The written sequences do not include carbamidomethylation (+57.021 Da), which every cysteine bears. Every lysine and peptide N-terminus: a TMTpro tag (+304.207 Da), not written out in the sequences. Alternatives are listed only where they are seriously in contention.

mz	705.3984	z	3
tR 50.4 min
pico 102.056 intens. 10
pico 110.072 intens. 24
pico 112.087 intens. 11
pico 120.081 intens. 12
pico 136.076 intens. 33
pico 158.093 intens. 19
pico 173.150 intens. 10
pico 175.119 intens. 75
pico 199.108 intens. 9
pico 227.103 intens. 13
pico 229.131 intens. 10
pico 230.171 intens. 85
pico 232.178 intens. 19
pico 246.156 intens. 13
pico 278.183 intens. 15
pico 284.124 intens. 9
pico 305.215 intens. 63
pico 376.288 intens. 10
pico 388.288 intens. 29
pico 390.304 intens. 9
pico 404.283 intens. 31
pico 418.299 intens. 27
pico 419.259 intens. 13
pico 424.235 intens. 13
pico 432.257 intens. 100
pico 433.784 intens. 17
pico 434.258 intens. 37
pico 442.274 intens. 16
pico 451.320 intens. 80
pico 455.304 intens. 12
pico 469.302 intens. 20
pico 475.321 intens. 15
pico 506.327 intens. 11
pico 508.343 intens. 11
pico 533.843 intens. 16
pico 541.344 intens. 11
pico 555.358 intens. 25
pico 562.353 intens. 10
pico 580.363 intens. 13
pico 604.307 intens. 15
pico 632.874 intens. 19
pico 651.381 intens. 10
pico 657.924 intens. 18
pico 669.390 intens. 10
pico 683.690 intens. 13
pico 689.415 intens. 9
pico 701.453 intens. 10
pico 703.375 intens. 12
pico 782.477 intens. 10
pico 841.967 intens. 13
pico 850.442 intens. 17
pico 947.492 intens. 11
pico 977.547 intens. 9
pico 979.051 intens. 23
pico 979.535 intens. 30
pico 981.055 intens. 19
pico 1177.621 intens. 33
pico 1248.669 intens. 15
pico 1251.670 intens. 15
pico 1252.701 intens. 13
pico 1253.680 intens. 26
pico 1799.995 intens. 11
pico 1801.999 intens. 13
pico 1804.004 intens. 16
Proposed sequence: EKAPTEFVGDVSAR - 0.99
PTMs: only the fixed ones; Formula: C81[13C]14H154N20[15N]4O29; Theoretical neutral mass: 2113.1665 Da; Explained intensity: 34%; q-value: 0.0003; Species: Arabidopsis thaliana; Observed mass: 2113.173 Da; Order taken from the database: P4-E6, G9-D10, V11-S12
Matched peaks:
pico 102.056 intens. 10 <E immonium>
pico 110.072 intens. 24 <none>
pico 112.087 intens. 11 <R-NH3 immonium>
pico 120.081 intens. 12 <F immonium>
pico 136.076 intens. 33 <none>
pico 158.093 intens. 19 <y1-NH3>
pico 173.150 intens. 10 <none>
pico 175.119 intens. 75 <y1>
pico 199.108 intens. 9 <none>
pico 227.103 intens. 13 <none>
pico 229.131 intens. 10 <y2-NH3>
pico 230.171 intens. 85 <none>
pico 232.178 intens. 19 <none>
pico 246.156 intens. 13 <y2>
pico 278.183 intens. 15 <none>
pico 284.124 intens. 9 <none>
pico 305.215 intens. 63 <tag ion>
pico 376.288 intens. 10 <none>
pico 388.288 intens. 29 <none>
pico 390.304 intens. 9 <none>
pico 404.283 intens. 31 <none>
pico 418.299 intens. 27 <none>
pico 419.259 intens. 13 <none>
pico 424.235 intens. 13 <none>
pico 432.257 intens. 100 <y4>
pico 433.784 intens. 17 <b2 2+>
pico 434.258 intens. 37 <b1>
pico 442.274 intens. 16 <none>
pico 451.320 intens. 80 <none>
pico 455.304 intens. 12 <none>
pico 469.302 intens. 20 <b3 2+>
pico 475.321 intens. 15 <none>
pico 506.327 intens. 11 <none>
pico 508.343 intens. 11 <none>
pico 533.843 intens. 16 <none>
pico 541.344 intens. 11 <none>
pico 555.358 intens. 25 <none>
pico 562.353 intens. 10 <none>
pico 580.363 intens. 13 <none>
pico 604.307 intens. 15 <y6>
pico 632.874 intens. 19 <b6 2+>
pico 651.381 intens. 10 <none>
pico 657.924 intens. 18 <none>
pico 669.390 intens. 10 <none>
pico 683.690 intens. 13 <none>
pico 689.415 intens. 9 <none>
pico 701.453 intens. 10 <none>
pico 703.375 intens. 12 <y7>
pico 782.477 intens. 10 <none>
pico 841.967 intens. 13 <b10 2+>
pico 850.442 intens. 17 <y8>
pico 947.492 intens. 11 <none>
pico 977.547 intens. 9 <none>
pico 979.051 intens. 23 <none>
pico 979.535 intens. 30 <none>
pico 981.055 intens. 19 <none>
pico 1177.621 intens. 33 <none>
pico 1248.669 intens. 15 <none>
pico 1251.670 intens. 15 <none>
pico 1252.701 intens. 13 <none>
pico 1253.680 intens. 26 <none>
pico 1799.995 intens. 11 <none>
pico 1801.999 intens. 13 <none>
pico 1804.004 intens. 16 <none>

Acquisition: The biological material was derived from Arabidopsis thaliana. Conditions of this sample: material: seedlings; medium: MS solid medium. The protease used was trypsin. Fragmentation by HCD; spectra measured on Q Exactive HF.